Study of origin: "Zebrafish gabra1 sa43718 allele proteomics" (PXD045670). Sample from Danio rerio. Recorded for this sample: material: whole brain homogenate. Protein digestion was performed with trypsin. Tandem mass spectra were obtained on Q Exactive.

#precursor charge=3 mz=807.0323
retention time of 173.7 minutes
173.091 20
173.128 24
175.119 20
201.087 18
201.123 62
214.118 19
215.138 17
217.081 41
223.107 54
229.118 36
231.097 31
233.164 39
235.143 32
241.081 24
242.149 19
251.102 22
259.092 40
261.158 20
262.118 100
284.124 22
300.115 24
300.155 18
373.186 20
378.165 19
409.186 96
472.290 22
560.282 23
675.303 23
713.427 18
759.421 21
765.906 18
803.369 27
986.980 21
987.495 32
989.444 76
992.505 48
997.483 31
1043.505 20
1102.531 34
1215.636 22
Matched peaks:
  989.444 y_7
  259.092 b_2
  1102.531 y_8
  231.097 a_2
  803.369 y_6
  241.081 b_2-18
  560.282 y_4
  675.303 y_5
Proposed sequence: EEVDSIAEDTDLLWQDFHEK (fairly high)
Mods: none | Calculated monoisotopic mass: 2418.0863 Da | Error: -4.6 ppm | Matched intensity: 22% | Bonds covered: 6 of 19 | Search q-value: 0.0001 | Species: Danio rerio | Observed mass: 2418.075 Da